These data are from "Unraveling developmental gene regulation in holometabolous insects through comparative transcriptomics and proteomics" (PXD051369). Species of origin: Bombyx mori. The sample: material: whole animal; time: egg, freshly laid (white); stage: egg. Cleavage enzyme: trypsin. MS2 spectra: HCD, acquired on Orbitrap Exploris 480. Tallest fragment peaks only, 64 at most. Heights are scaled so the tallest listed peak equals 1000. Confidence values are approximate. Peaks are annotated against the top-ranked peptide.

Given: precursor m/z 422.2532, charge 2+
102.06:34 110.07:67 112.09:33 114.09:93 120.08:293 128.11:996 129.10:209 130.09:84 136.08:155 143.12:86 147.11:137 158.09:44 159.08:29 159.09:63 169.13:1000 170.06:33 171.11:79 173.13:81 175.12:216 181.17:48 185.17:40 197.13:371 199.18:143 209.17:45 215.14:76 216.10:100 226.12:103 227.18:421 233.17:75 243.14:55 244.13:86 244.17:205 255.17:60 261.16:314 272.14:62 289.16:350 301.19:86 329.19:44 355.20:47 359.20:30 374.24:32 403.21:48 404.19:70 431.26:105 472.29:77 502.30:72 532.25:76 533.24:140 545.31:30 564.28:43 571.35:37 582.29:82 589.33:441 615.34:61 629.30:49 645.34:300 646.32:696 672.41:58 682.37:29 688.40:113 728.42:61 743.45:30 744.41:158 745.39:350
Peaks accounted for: 147.11 = y1; 261.16 = y2; 374.24 = y3; 502.30 = y4; 227.18 = b2; 129.10 = y1-H2O; 130.09 = y1-NH3; 244.13 = y2-NH3; 209.17 = b2-H2O; 199.18 = a2
Call: LIDQINK, probability 85% / LLDLQNK, probability 5%
Modifications: none
Monoisotopic mass: 842.4862 Da
Explained intensity: 16%
Cleavages seen: 5 of 6
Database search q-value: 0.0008
Precursor neutral mass: 842.492 Da
Residues whose order the peaks leave open: none